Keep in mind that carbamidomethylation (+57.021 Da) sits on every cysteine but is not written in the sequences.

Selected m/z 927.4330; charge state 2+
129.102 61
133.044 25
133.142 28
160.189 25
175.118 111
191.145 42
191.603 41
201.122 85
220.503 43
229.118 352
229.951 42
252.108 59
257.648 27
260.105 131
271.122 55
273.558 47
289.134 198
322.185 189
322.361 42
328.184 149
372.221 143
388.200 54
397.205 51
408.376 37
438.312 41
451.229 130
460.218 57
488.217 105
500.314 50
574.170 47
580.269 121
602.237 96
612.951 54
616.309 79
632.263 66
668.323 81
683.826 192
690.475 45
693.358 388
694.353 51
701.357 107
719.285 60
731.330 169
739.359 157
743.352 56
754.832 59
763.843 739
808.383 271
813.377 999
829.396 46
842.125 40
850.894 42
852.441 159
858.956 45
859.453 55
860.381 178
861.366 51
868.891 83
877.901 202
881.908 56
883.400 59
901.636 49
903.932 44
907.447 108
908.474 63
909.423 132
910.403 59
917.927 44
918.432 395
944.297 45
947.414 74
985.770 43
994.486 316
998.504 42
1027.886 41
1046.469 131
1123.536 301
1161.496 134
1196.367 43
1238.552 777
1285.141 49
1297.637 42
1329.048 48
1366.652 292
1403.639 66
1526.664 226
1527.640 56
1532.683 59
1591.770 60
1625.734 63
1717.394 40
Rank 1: VEVCKDESVDLEEFR
Match probability: 99%
Modifications: only the fixed ones
Explained intensity: 72%
Bonds covered: 14 of 14
Explained peaks: 133.044 [imm(C(cam))]; 175.118 [y1]; 201.122 [a2]; 229.118 [b2]; 260.105 [VC internal]; 289.134 [CK internal]; 322.185 [y2]; 328.184 [b3]; 388.200 [VCK internal]; 451.229 [y3]; 460.218 [a4]; 488.217 [b4]; 580.269 [y4]; 616.309 [b5]; 683.826 [y11(2+)]; 693.358 [y5]; 731.330 [b6]; 754.832 [y12-H2O(2+)]; 763.843 [y12(2+)]; 808.383 [y6]; 813.377 [y13(2+)]; 860.381 [b7]; 868.891 [y14-H2O(2+)]; 877.901 [y14(2+)]; 907.447 [y7]; 918.432 [parent-H2O(2+)]; 947.414 [b8]; 994.486 [y8]; 1046.469 [b9]; 1123.536 [y9]; 1161.496 [b10]; 1238.552 [y10]; 1366.652 [y11]; 1403.639 [b12]; 1526.664 [y12]; 1532.683 [b13]; 1625.734 [y13]

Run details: Fragmentation was carried out by HCD. Source: synthetic peptides.